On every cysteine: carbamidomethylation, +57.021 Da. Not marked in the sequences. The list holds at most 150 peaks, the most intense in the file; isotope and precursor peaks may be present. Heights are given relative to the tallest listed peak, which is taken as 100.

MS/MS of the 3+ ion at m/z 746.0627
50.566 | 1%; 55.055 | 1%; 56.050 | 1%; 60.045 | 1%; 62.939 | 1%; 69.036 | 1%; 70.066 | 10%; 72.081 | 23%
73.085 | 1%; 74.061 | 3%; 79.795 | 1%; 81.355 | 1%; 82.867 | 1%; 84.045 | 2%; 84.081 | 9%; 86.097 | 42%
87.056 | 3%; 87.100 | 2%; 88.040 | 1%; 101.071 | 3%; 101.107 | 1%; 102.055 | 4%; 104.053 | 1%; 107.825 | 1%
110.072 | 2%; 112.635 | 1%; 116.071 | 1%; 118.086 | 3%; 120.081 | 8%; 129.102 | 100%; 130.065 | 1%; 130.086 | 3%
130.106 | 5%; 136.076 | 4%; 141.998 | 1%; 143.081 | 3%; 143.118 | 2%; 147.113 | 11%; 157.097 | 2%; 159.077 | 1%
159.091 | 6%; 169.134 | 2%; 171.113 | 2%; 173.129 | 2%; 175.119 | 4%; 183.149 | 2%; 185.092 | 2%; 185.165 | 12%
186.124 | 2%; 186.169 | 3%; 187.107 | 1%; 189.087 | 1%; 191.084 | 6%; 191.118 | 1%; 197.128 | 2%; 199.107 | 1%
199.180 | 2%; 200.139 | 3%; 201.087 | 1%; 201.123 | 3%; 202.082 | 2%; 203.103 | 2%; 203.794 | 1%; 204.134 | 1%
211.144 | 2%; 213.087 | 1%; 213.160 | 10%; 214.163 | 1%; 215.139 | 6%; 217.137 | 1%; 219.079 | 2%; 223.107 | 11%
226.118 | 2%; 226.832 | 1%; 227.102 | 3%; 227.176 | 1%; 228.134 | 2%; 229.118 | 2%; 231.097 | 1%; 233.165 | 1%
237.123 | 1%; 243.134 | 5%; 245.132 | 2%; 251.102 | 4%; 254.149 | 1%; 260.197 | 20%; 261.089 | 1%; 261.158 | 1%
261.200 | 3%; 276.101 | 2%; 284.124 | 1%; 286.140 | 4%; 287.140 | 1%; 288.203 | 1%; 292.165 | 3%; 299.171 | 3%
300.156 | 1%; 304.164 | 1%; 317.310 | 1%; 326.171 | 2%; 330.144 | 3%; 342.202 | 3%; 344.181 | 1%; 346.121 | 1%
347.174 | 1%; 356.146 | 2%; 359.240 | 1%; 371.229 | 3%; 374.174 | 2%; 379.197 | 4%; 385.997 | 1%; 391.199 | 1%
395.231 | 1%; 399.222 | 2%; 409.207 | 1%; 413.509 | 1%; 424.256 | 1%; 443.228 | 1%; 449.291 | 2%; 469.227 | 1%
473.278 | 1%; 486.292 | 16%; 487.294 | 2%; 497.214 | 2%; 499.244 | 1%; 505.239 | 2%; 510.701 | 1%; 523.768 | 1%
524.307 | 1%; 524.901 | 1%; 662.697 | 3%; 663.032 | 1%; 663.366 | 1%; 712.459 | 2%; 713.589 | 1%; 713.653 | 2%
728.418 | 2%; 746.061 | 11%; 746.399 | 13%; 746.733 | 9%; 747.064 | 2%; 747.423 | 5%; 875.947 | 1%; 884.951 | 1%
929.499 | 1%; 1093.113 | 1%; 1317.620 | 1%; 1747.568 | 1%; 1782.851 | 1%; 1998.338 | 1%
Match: SYKPEELFTEDGKLIPELK - 0.90
Formula: C103H162N22O33 | Monoisotopic mass: 2235.1675 Da | Error: -0.5 ppm | Share of listed intensity explained: 57% | Bond coverage: 7 of 18 | Protein's organism: Cryptococcus neoformans | Order not shown by the fragments: S1-Y2, P4-D11, G12-K13, P16-E17
What each peak is: 147.11 y1 | 74.06 y1++ | 260.20 y2 | 486.29 y4 | 712.46 y6 | 449.29 y8++ | 929.50 y16++ | 662.70 y17+++ | 251.10 b2 | 379.20 b3 | 875.95 b15++ | 129.10 y1-H2O | 130.09 y1-NH3 | 371.23 y3-H2O | 60.05 a1 | 223.11 a2 | 746.06 p+++ | 346.12 internal-TED | 356.15 internal-PEE | 469.23 internal-PEEL | 70.07 immonium P | 84.05 immonium E-H2O | 84.08 immonium K-NH3 | 86.10 immonium L/I | 88.04 immonium D | 101.11 immonium K | 102.06 immonium E | 120.08 immonium F | 136.08 immonium Y | 87.10 immonium L/I isotope | 130.11 y1-H2O isotope | 261.20 y2 isotope | 487.29 y4 isotope | 663.03 y17+++ isotope | 663.37 y17+++ 2nd isotope | 746.40 p+++ isotope | 746.73 p+++ 2nd isotope | 747.06 p+++ 3rd isotope

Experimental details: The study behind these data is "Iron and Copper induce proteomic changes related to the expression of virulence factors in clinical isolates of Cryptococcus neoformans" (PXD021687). The biological source of the sample is Cryptococcus neoformans VNI. Enzymatic digestion was performed using trypsin. The experiment used Q Exactive HF as its mass spectrometer.